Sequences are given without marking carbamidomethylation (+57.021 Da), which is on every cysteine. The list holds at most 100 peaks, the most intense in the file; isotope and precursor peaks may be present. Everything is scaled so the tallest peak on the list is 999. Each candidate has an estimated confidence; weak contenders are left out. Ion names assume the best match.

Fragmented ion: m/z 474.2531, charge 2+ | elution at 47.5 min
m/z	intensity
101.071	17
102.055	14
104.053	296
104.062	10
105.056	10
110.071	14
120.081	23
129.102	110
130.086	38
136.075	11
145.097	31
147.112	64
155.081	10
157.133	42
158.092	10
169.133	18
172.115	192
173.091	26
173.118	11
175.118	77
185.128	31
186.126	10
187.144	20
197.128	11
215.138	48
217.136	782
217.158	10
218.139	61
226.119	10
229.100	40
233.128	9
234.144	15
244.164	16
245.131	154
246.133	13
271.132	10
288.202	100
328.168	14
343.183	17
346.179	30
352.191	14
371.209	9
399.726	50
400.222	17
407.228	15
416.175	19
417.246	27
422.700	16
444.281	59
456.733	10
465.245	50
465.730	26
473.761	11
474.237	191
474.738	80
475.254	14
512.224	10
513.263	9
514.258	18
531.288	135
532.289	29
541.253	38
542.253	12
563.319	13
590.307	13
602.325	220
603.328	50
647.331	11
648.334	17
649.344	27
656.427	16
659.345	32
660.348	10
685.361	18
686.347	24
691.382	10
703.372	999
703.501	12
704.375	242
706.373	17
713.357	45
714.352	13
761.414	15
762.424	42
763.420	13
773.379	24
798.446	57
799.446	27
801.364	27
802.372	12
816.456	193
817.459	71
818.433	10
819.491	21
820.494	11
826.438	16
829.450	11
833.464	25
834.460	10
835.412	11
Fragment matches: 175.118 y1, 288.202 y2, 417.246 y3, 531.288 y4, 602.325 y5, 703.372 y6, 352.191 y6^2+, 816.456 y7, 245.131 b2, 346.179 b3, 773.379 b7, 158.092 y1-NH3, 400.222 y3-NH3, 514.258 y4-NH3, 685.361 y6-H2O, 686.347 y6-NH3, 343.183 y6-H2O^2+, 798.446 y7-H2O, 399.726 y7-H2O^2+, 328.168 b3-H2O, 217.136 a2, 465.245 parent-H2O^2+, 145.097 internal TA-CO, 155.081 internal TA-H2O, 173.091 internal TA, 187.144 internal LT-CO, 197.128 internal LT-H2O, 215.138 internal LT, 416.175 internal TANE, 102.055 imm E, 104.053 imm M, 105.056 imm M M+1, 218.139 a2 M+1, 246.133 b2 M+1, 532.289 y4 M+1, 603.328 y5 M+1, 704.375 y6 M+1, 799.446 y7-H2O M+1, 817.459 y7 M+1
Call: MLTANEIR
How sure: secure
Chemical formula: C39H70N12O13S
Monoisotopic mass: 946.4906 Da
Mass error: +1.1 ppm
Precursor neutral mass: 946.492 Da

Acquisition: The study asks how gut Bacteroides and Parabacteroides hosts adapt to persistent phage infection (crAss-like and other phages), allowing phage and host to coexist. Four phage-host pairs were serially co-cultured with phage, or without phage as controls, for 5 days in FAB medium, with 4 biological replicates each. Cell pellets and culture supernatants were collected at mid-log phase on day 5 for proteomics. The proteins had been digested by trypsin. Note that the data were acquired on Orbitrap Exploris 480 with HCD fragmentation.